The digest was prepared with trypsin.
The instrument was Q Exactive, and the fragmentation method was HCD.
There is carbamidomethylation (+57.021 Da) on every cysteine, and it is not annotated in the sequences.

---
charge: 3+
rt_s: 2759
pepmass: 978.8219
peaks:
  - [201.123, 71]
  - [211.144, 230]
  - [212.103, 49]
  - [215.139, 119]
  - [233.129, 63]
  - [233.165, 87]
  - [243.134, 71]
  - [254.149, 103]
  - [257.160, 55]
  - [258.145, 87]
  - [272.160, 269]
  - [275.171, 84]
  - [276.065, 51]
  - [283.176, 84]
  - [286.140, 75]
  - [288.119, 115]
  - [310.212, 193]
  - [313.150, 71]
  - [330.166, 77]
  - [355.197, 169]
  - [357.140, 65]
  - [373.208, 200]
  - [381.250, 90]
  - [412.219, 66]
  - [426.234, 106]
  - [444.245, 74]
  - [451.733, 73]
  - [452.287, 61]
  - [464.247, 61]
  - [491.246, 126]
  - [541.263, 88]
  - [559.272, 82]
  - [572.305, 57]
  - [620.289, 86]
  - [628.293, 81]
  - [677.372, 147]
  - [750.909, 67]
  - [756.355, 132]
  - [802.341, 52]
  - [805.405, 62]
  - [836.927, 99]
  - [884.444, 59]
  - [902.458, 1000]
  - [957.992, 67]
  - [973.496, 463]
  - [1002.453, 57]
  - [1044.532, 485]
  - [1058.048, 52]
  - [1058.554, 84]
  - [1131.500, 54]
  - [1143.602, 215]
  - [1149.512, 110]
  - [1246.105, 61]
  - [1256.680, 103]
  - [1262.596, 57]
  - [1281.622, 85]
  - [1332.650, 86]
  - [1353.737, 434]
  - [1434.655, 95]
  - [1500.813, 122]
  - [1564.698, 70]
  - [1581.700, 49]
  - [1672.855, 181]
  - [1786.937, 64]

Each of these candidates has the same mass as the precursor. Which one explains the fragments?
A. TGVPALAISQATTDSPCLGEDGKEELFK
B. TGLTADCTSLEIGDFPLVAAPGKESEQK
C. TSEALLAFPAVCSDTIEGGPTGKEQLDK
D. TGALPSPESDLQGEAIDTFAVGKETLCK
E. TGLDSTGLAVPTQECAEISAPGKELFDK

Selected: B, TGLTADCTSLEIGDFPLVAAPGKESEQK. Matching the b and y ions to the spectrum gives 3 for A, 28 for B, 0 for C, 0 for D and 1 for E.

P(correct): 99%
Annotated peaks: y2 +QK at 275.171, y4 +SE at 491.246, y5 +E at 620.289, y7 +GK at 805.405, y8 +P at 902.458, y8²⁺ at 451.733, y9 +A at 973.496, y10 +A at 1044.532, y11 +V at 1143.602, y11²⁺ at 572.305, y12 +L at 1256.680, y13 +P at 1353.737, y13²⁺ at 677.372, y14 +F at 1500.813, y14²⁺ at 750.909, y16 +GD at 1672.855, y16²⁺ at 836.927, y18²⁺ +EI at 957.992, y20²⁺ +SL at 1058.048, y23²⁺ +DCT at 1246.105, y24²⁺ +A at 1281.622, b3 +TGL at 272.160, b4 +T at 373.208, b5 +A at 444.245, b6 +D at 559.272, b11 at 1149.512, b12 +I at 1262.596, b15 +GDF at 1581.700, y2-H2O at 257.160, y2-NH3 at 258.145, y8-H2O at 884.444, b3-H2O at 254.149, b4-H2O at 355.197, b5-H2O at 426.234, b6-H2O at 541.263, b8-H2O at 802.341, b10-H2O at 1002.453, b11-H2O at 1131.500, int SL at 201.123, int PL at 211.144, int LT at 215.139, int LE at 243.134, int DC at 276.065, int PGK at 283.176, int IGD at 286.140, int TAD at 288.119, int PLV at 310.212, int SLE at 330.166, int PLVA at 381.250, int PGKE at 412.219, int PLVAA at 452.287, int PGKESE at 628.293, y20²⁺ iso1 at 1058.554